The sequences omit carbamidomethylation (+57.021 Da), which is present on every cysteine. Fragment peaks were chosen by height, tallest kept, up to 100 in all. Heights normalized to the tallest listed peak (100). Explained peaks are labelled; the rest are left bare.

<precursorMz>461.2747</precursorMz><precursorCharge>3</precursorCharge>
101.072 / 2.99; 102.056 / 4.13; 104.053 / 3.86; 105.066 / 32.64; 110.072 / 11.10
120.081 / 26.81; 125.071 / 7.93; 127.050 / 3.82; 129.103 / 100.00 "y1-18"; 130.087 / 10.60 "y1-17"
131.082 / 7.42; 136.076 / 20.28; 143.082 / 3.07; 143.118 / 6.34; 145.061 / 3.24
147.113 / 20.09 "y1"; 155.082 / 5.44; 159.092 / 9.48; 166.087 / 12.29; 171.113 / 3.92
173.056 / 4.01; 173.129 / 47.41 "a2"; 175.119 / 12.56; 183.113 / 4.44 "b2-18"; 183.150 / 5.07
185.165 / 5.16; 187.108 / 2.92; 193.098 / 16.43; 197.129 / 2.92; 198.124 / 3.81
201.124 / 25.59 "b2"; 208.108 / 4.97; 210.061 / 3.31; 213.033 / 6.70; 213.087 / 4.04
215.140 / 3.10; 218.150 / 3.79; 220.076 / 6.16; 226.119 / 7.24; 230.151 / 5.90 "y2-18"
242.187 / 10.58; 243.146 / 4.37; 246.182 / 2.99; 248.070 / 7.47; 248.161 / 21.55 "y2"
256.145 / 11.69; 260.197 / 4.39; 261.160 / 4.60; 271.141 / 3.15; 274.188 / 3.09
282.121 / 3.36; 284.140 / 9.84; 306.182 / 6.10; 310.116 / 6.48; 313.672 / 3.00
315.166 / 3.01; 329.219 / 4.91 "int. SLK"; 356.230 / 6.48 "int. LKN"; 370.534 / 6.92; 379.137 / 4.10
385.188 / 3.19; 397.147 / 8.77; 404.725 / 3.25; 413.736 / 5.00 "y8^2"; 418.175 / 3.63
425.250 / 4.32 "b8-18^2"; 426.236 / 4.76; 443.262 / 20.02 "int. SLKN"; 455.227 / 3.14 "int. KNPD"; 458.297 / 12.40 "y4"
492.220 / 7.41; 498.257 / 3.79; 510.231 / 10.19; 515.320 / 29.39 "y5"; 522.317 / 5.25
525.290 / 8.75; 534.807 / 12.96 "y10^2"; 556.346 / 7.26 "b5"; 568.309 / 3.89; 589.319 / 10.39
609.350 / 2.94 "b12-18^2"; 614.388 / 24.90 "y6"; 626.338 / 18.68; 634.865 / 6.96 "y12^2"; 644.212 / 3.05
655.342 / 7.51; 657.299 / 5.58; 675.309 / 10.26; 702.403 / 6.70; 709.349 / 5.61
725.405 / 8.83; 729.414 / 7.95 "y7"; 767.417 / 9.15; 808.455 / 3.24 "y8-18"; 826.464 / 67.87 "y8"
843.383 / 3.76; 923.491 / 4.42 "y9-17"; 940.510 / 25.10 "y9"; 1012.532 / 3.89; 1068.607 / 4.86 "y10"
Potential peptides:
#1 ISLKNPDVGPITK: high
Error: +3.3 ppm
Explained intensity: 49%

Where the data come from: The analysed material came from Actinia fragacea. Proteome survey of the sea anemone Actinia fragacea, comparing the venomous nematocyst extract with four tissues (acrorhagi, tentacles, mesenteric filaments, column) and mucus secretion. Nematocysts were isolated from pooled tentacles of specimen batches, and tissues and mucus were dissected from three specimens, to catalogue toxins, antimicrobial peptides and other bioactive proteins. Sample conditions: extract: SDT buffer protein extract, trypsin digest. The digesting enzyme was trypsin. The spectra come from Q Exactive HF, and fragmentation was by HCD.